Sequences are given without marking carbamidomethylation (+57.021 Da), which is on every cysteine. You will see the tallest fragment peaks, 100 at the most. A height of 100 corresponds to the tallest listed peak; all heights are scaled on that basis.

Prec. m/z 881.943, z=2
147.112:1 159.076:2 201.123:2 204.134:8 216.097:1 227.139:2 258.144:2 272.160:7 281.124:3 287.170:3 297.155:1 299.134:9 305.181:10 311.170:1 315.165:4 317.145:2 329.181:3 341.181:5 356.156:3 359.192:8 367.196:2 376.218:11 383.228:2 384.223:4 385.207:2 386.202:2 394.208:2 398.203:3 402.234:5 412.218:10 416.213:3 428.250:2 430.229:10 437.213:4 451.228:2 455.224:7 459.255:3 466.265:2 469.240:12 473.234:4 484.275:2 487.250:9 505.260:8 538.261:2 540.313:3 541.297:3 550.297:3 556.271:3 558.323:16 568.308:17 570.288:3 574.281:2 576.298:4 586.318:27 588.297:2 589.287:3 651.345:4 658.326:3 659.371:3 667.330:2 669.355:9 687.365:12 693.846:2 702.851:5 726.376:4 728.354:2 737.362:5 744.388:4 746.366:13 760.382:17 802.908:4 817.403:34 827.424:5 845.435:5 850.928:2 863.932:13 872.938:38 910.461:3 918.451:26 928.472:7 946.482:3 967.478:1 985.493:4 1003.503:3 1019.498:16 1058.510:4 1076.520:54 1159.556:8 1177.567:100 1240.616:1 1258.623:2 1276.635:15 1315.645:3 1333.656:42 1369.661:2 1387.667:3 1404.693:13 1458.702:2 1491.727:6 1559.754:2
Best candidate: TGLSAGVTGTTGPSAEATGK - high, 99%
Modifications: none
Intensity explained: 87%
Neutral mass: 1761.871 Da
Order not shown by the fragments: T1-G2, P13-S14
Peak assignments: 147.11 (y1) | 159.08 (b2) | 201.12 (int LS) | 204.13 (y2) | 216.10 (int SAG) | 258.14 (int GLS) | 272.16 (b3) | 287.17 (y3-H2O) | 305.18 (y3) | 315.17 (int SAGV) | 317.15 (int GTTG) | 329.18 (int GLSA) | 341.18 (b4-H2O) | 359.19 (b4) | 376.22 (y4) | 402.23 (a5) | 412.22 (b5-H2O) | 430.23 (b5) | 459.26 (a6) | 469.24 (b6-H2O) | 487.25 (b6) | 505.26 (y5) | 558.32 (a7) | 568.31 (b7-H2O) | 576.30 (y6) | 586.32 (b7) | 589.29 (y13^2+) | 658.33 (y15-H2O^2+) | 659.37 (a8) | 667.33 (y15^2+) | 669.36 (b8-H2O) | 687.37 (b8) | 693.85 (y16-H2O^2+) | 702.85 (y16^2+) | 726.38 (b9-H2O) | 737.36 (y17-H2O^2+) | 744.39 (b9) | 746.37 (y17^2+) | 760.38 (y8) | 802.91 (y18^2+) | 817.40 (y9) | 827.42 (b10-H2O) | 845.44 (b10) | 872.94 (precursor-H2O^2+) | 918.45 (y10) | 928.47 (b11-H2O) | 946.48 (b11) | 985.49 (b12-H2O) | 1003.50 (b12) | 1019.50 (y11) | 1058.51 (y12-H2O) | 1076.52 (y12) | 1159.56 (y13-H2O) | 1177.57 (y13) | 1240.62 (b15-H2O) | 1258.62 (b15) | 1276.64 (y14) | 1315.65 (y15-H2O) | 1333.66 (y15) | 1369.66 (b16-H2O) | 1387.67 (b16) | 1404.69 (y16) | 1458.70 (b17) | 1491.73 (y17) | 1559.75 (b18)

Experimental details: Experimental condition: run type: standard. Method used for fragmentation: HCD. Sample: chemically synthesised peptides.